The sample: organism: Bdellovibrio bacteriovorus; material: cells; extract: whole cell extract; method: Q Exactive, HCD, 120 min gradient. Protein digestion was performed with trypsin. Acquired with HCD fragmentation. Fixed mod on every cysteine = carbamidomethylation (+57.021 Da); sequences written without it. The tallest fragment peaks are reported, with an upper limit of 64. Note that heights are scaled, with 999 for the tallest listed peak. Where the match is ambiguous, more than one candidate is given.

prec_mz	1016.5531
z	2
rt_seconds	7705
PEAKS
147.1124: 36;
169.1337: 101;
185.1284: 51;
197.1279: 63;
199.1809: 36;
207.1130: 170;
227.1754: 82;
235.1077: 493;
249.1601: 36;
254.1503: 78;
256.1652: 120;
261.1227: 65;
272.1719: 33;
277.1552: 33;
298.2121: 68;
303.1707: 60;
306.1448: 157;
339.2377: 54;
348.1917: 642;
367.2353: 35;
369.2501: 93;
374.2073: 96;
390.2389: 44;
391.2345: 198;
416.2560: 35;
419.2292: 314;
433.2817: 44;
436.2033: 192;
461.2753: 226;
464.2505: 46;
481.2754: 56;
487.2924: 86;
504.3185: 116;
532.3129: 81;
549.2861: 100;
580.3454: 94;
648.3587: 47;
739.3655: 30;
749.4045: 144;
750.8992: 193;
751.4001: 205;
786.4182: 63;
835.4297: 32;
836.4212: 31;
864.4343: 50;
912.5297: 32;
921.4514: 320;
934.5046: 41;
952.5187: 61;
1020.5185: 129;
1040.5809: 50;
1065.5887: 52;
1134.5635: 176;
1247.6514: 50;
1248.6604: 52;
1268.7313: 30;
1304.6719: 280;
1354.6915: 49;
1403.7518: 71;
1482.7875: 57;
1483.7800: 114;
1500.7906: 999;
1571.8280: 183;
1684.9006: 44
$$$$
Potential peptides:
- AYILAPVGLNVGDTVISSDK - tentative, 50%
- AYIIAPVGLNVGDTVLSSDK - tentative, 50%
The sequence fits with Ile and with Leu.
Precursor neutral mass: 2031.092 Da
Peak annotations (top candidate):
* 147.1124 = y1
* 169.1337 = int PV-28
* 185.1284 = int LA
* 197.1279 = int PV
* 199.1809 = int IL-28
* 207.1130 = a2
* 227.1754 = int IL
* 235.1077 = b2
* 249.1601 = int YI-28
* 254.1503 = int PVG
* 277.1552 = int YI
* 298.2121 = int ILA
* 348.1917 = b3
* 367.2353 = int PVGL
* 390.2389 = int YIL
* 433.2817 = a4
* 436.2033 = y4
* 461.2753 = b4
* 481.2754 = int PVGLN
* 504.3185 = a5
* 532.3129 = b5
* 549.2861 = y5
* 580.3454 = int PVGLNV
* 648.3587 = y6
* 749.4045 = y7
* 750.8992 = y15^2
* 751.4001 = y15^2+i
* 786.4182 = y16^2
* 864.4343 = y8
* 921.4514 = y9
* 1020.5185 = y10
* 1134.5635 = y11
* 1247.6514 = y12
* 1248.6604 = y12+i
* 1304.6719 = y13
* 1482.7875 = y15-18
* 1500.7906 = y15
* 1571.8280 = y16
* 1684.9006 = y17